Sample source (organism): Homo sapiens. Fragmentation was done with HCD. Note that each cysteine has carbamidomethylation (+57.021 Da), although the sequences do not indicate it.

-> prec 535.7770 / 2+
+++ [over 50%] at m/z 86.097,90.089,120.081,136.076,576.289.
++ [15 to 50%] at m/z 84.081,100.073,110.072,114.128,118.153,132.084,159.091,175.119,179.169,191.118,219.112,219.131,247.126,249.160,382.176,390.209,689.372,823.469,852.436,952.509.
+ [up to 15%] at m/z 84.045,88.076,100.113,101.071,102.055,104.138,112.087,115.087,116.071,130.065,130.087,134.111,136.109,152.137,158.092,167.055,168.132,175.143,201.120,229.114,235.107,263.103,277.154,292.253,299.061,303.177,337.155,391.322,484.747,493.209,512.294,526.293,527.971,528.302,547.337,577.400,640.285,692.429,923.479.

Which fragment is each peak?
175.119 y1 +R; 303.177 y3 +GA; 390.209 y4 +S; 576.289 y5 +W; 689.372 y6 +L; 852.436 y7 +Y; 923.479 y8 +A; 219.112 b2 +FA; 382.176 b3 +Y; 158.092 y1-NH3; 191.118 a2; 235.107 int AY; 249.160 int YL-CO; 277.154 int YL; 86.097 imm. L/I; 112.087 imm. R-NH3; 120.081 imm. F; 136.076 imm. Y; 159.091 imm. W

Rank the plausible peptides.
FAYLWSGAR
Probability correct: 99%
Could also be: none in contention

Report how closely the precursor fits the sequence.
Calculation gives m/z 535.7745, hence an error of +4.6 ppm.

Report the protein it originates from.
Heterogeneous nuclear ribonucleoprotein U-like protein 1 (HNRNPUL1, Q9BUJ2), residues 239 to 247.